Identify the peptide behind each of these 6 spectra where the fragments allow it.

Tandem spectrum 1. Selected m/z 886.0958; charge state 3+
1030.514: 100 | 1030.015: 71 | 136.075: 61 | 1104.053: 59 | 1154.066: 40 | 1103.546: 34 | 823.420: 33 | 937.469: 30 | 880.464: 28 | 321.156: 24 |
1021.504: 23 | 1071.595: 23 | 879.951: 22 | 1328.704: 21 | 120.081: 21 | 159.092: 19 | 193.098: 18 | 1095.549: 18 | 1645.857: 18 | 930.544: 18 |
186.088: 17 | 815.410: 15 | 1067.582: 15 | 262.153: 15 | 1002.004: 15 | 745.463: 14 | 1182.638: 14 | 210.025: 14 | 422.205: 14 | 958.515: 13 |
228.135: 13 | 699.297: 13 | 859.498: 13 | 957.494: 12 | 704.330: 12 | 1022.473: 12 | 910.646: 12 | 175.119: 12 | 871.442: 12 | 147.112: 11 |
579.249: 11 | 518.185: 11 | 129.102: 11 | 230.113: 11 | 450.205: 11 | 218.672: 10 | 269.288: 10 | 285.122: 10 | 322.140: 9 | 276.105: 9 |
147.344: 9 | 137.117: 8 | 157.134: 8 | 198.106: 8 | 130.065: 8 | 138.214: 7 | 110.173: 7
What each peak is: 175.119 = y1 +R; 262.153 = y2 +S; 745.463 = y7; 859.498 = y8 +N; 930.544 = y9 +A; 1067.582 = y10 +H; 1328.704 = y12 +FN; 1645.857 = y15 +SET; 823.420 = y15++; 879.951 = y16++ +I; 937.469 = y17++ +D; 1030.015 = y19++ +GQ; 1103.546 = y20++ +F; 1154.066 = y21++ +T; 186.088 = b3 +GAG; 450.205 = b5 +YT; 871.442 = y16-NH3++; 1021.504 = y19-NH3++; 579.249 = b6-H2O; 422.205 = a5; 322.140 = internal-GYT; 120.081 = Imm-F; 136.075 = Imm-Y; 1030.514 = y19++ iso1; 1104.053 = y20++ iso1
Candidate peptides:
* GAGYTFGQDISETFNHANGLTLVSR selected as M+1 [0.65]
* GAGYTFGQ[+0.9840]DISETFNHANGLTLVSR [0.20]
The extra dalton could be deamidation or an isotope peak.

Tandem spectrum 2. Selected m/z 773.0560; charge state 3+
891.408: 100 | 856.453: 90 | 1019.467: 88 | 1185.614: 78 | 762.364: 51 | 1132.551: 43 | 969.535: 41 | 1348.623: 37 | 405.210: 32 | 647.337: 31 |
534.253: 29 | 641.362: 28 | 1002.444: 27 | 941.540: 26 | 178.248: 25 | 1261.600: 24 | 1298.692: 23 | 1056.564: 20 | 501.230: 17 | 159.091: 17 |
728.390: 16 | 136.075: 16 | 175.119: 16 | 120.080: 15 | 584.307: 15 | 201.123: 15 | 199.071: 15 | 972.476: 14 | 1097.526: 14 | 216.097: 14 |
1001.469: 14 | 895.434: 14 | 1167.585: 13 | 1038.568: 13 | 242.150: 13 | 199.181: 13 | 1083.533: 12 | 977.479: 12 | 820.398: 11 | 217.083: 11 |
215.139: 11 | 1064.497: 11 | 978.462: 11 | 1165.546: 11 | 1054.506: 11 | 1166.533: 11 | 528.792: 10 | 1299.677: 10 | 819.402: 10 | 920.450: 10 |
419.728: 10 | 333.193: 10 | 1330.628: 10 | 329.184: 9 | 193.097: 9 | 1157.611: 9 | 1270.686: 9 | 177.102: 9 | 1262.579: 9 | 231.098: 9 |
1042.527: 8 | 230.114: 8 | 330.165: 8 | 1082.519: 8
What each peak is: 175.119 = y1 +R; 405.210 = y3 +SE[+14.0157]; 534.253 = y4 +E; 647.337 = y5 +L; 762.364 = y6 +D; 891.408 = y7 +E; 1019.467 = y8 +Q; 1132.551 = y9 +L; 1261.600 = y10 +E; 1348.623 = y11 +S; 641.362 = b5; 728.390 = b6 +S; 856.453 = b7 +Q; 969.535 = b8 +I; 1056.564 = b9 +S; 528.792 = b9++; 1185.614 = b10 +E; 1298.692 = b11 +L; 1002.444 = y8-NH3; 501.230 = y8-H2O++; 419.728 = b7-H2O++; 1038.568 = b9-H2O; 584.307 = b10-H2O++; 941.540 = a8; 1157.611 = a10; 199.071 = internal-ES-H2O; 201.123 = internal-IS; 216.097 = internal-SQ; 217.083 = internal-ES; 231.098 = internal-SE[+14.0157]; 242.150 = internal-QI; 329.184 = internal-SQI; 330.165 = internal-LES
Candidate peptides:
* IRELESQISELQEDLESE[+14.0157]R [0.85]
Formula: C96H161N27O39 | Monoisotopic mass: 2316.1445 Da | Error: +0.7 ppm | Explained intensity: 73% | Bonds covered: 13 of 18 | Source protein: Myosin-9 (MYH9, P35579) | Residues: 1106-1124

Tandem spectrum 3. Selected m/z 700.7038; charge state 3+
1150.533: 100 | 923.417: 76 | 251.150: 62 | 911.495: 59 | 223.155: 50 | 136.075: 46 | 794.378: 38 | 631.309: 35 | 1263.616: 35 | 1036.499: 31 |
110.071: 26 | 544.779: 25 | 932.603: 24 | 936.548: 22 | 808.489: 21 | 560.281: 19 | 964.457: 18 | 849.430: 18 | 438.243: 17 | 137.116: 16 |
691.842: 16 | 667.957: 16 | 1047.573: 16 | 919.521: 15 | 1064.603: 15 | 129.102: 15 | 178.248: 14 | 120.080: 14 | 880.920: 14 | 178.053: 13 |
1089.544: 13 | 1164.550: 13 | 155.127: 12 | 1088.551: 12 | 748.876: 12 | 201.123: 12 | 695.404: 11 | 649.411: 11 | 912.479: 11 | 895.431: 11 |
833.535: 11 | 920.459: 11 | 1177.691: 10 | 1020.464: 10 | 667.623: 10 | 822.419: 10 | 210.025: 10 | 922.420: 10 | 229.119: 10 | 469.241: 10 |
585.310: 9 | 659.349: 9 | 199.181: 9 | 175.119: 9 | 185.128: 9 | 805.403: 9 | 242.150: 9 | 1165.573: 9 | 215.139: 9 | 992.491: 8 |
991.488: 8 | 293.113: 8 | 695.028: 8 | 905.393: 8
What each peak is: 155.127 = y1 +K[+8.0142]; 695.404 = y5; 808.489 = y6 +L; 936.548 = y7 +Q; 1064.603 = y8 +Q; 1177.691 = y9 +L; 631.309 = b5; 794.378 = b6 +Y; 923.417 = b7 +E; 1036.499 = b8 +L; 1164.550 = b9 +Q; 137.116 = y1-H2O; 919.521 = y7-NH3; 1047.573 = y8-NH3; 905.393 = b7-H2O; 695.028 = parent-NH3+++; 120.080 = Imm-F; 136.075 = Imm-Y
Candidate peptides:
* R[+10.0083]FSTEYELQQLEQFK[+8.0142]K[+8.0142] [0.99]
Formula: C76[13C]18H144N16[15N]8O29 | Monoisotopic mass: 2099.0898 Da | Error: -0.1 ppm | Explained intensity: 33% | Bonds covered: 8 of 15 | Source protein: Aminopeptidase N (ANPEP, P15144) | Residues: 908-923

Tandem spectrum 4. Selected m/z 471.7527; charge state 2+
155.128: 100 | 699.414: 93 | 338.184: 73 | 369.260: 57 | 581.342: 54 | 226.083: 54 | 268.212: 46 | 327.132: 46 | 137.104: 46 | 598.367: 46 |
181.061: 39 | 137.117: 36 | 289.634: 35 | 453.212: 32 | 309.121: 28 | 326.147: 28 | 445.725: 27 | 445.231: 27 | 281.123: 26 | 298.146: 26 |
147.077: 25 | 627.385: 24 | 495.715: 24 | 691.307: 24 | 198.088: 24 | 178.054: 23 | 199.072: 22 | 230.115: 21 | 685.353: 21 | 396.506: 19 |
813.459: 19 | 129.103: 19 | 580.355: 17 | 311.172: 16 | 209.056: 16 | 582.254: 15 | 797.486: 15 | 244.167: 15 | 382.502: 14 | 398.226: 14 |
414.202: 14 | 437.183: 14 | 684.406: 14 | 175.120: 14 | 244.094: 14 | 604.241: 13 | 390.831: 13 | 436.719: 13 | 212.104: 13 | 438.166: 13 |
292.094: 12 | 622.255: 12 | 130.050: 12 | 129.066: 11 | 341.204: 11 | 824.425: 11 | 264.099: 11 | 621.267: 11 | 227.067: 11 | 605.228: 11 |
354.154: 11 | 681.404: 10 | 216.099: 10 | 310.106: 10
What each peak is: 155.128 = y1 +K[+8.0142]; 268.212 = y2 +I; 369.260 = y3 +T; 598.367 = y5 +QT; 699.414 = y6 +T; 813.459 = y7 +N; 244.094 = b2 +EN; 137.117 = y1-H2O; 580.355 = y5-H2O; 581.342 = y5-NH3; 681.404 = y6-H2O; 341.204 = y6-H2O++; 398.226 = y7-H2O++; 226.083 = b2-H2O; 227.067 = b2-NH3; 327.132 = b3-H2O; 216.099 = a2
Candidate peptides:
* ENTQTTIK[+8.0142] [0.99]
Formula: C32[13C]6H67N9[15N]2O16 | Monoisotopic mass: 941.4909 Da | Error: -0.1 ppm | Explained intensity: 40% | Bonds covered: 6 of 7 | Source protein: Heterogeneous nuclear ribonucleoprotein K (HNRNPK, P61978) | Residues: 172-179

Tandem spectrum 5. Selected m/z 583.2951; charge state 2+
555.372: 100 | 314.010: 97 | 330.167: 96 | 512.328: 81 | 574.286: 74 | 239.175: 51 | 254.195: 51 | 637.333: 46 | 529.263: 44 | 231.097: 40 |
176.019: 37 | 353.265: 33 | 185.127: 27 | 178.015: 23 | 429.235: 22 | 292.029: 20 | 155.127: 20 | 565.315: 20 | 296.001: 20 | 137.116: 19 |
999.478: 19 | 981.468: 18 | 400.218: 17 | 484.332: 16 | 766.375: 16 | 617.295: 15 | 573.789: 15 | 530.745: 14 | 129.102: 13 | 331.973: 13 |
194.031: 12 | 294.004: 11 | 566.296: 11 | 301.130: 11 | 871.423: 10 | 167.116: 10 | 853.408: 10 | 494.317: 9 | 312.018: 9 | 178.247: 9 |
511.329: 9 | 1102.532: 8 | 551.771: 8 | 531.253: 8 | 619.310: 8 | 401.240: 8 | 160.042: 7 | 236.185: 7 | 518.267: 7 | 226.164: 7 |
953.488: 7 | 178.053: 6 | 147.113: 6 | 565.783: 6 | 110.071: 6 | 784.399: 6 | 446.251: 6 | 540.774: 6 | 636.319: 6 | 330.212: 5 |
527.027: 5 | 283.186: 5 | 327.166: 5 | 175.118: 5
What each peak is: 185.127 = y1 +R[+10.0083]; 400.218 = y3 +SQ; 529.263 = y4 +E; 871.423 = y7 +VQD; 999.478 = y8 +Q; 637.333 = b5; 766.375 = b6 +E; 853.408 = b7 +S; 981.468 = b8 +Q; 167.116 = y1-H2O
Candidate peptides:
* R[+10.0083]QVQDESQR[+10.0083] [0.99]
Formula: C32[13C]12H76N10[15N]8O18 | Monoisotopic mass: 1164.5750 Da | Error: +0.5 ppm | Explained intensity: 16% | Bonds covered: 6 of 8 | Source protein: Plectin (PLEC, Q15149) | Residues: 1638-1646

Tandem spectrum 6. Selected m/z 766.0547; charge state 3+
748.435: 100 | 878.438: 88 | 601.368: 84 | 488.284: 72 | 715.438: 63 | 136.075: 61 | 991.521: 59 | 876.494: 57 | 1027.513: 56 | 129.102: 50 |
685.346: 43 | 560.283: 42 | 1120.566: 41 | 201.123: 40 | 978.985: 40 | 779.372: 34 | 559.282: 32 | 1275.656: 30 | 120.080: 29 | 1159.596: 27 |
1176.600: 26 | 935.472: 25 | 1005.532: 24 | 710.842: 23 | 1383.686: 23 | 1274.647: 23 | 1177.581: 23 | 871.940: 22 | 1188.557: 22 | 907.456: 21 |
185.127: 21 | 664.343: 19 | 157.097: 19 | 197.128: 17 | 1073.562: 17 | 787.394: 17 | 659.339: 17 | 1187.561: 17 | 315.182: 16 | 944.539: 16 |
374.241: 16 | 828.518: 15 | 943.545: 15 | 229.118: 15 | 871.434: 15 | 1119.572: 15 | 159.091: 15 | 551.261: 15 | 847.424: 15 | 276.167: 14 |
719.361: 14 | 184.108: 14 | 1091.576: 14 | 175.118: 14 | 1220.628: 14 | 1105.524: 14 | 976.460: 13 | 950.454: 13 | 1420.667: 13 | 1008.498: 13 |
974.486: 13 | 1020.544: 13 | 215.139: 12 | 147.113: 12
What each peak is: none made
Candidate peptides: unknown

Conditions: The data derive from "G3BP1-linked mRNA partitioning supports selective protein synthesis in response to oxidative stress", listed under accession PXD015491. Sample: Homo sapiens. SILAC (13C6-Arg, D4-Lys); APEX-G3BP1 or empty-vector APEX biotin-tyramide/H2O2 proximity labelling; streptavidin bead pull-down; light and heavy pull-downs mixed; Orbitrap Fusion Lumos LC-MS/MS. Sample details: strain: PC-3; material: cells; extract: streptavidin pull-down of APEX-biotinylated proteins; silac mix: light empty-vector APEX control and heavy APEX-G3BP1. Cleaved with trypsin. For these measurements the instrument was Orbitrap Fusion Lumos and fragmentation was done by HCD.